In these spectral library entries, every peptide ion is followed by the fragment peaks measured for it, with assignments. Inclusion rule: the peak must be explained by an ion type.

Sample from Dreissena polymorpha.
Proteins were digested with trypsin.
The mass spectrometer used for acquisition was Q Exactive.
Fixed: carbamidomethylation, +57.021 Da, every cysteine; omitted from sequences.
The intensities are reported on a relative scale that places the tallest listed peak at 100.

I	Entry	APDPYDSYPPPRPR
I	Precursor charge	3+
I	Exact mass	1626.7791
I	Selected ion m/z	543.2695
m/z (Th), int, Annotation
136.076, 64, imm. Y
141.102, 32, a2
169.098, 12, b2
175.120, 24, y1
185.092, 18, internal PD-CO
213.087, 58, internal PD
233.129, 17, internal PY-CO
261.124, 7, internal PY
272.173, 8, y2
284.124, 13, b3
311.693, 4, y5²⁺
360.220, 45, y6²⁺
376.150, 13, internal DPY
448.897, 17, y11³⁺
463.183, 9, internal PYDS
485.269, 33, y8²⁺
525.323, 7, y4
622.381, 14, y5
624.312, 27, y10²⁺
672.840, 100, y11²⁺
702.408, 18, y6-NH3
719.431, 30, y6
730.355, 9, y12²⁺
Reliability: near certain